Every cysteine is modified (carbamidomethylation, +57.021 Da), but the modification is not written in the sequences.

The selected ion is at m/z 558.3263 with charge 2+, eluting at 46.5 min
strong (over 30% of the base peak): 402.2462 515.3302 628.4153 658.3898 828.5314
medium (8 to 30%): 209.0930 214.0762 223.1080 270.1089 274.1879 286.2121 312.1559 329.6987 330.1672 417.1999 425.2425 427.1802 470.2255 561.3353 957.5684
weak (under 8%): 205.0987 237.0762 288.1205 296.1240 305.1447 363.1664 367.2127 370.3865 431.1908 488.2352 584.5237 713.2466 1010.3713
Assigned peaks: 628.4153 = y5, 515.3302 = y4, 828.5314 = y6, 402.2462 = y3, 312.1559 = EK(+72.02)-H2O internal, 274.1879 = y2, 957.5684 = y7, 330.1672 = EK(+72.02) internal, 470.2255 = b4-H2O, 270.1089 = b3-H2O, 417.1999 = SEK(+72.02) internal, 488.2352 = b4, 288.1205 = b3
Match: ASEK(+72.02)ILQVR [moderate]

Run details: Source organism: Homo sapiens. Conditions of this sample: strain: HepG2; material: cells; health: hepatoblastoma; genotype: SIRT1 knockout; extract: lysine lactylation peptide enrichment (pan anti-Kla). The peptides result from digestion with trypsin. Fragmentation was carried out by HCD, with Q Exactive HF as the instrument.